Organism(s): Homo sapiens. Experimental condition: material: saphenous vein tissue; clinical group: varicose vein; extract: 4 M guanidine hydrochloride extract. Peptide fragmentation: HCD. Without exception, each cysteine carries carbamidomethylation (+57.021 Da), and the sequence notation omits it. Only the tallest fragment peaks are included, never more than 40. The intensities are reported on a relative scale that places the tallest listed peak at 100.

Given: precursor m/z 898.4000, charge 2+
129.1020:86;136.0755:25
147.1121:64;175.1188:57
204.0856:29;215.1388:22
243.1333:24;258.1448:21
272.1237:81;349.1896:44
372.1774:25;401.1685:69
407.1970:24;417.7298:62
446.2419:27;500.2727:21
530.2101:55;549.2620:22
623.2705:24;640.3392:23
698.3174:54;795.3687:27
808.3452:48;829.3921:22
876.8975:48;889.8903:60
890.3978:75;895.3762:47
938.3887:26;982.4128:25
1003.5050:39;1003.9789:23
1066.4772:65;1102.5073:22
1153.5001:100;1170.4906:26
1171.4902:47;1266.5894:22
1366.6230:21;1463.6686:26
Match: [+43.0058]-DLEELSKDEASEMEK
Chance of being right: 99%
PTMs: carbamylation on the N-terminus; Monoisotopic mass: 1794.7829 Da; Precursor error: +1.4 ppm; Intensity explained: 56%; Organism: Homo sapiens; Precursor neutral mass: 1794.785 Da; Residues whose order the peaks leave open: D1-L2, D8-E9, S11-E12, M13-E14
Ions assigned: 147.1121 (y1), 407.1970 (y3), 623.2705 (y5), 938.3887 (y8), 1066.4772 (y9), 1153.5001 (y10), 1266.5894 (y11), 698.3174 (y12²⁺), 272.1237 (b2), 401.1685 (b3), 530.2101 (b4), 1102.5073 (b9), 129.1020 (y1-H2O), 258.1448 (y2-H2O), 889.8903 (precursor-NH3²⁺), 215.1388 (internal LE-CO), 243.1333 (internal LE), 372.1774 (internal LEE), 890.3978 (precursor-NH3²⁺ M+1)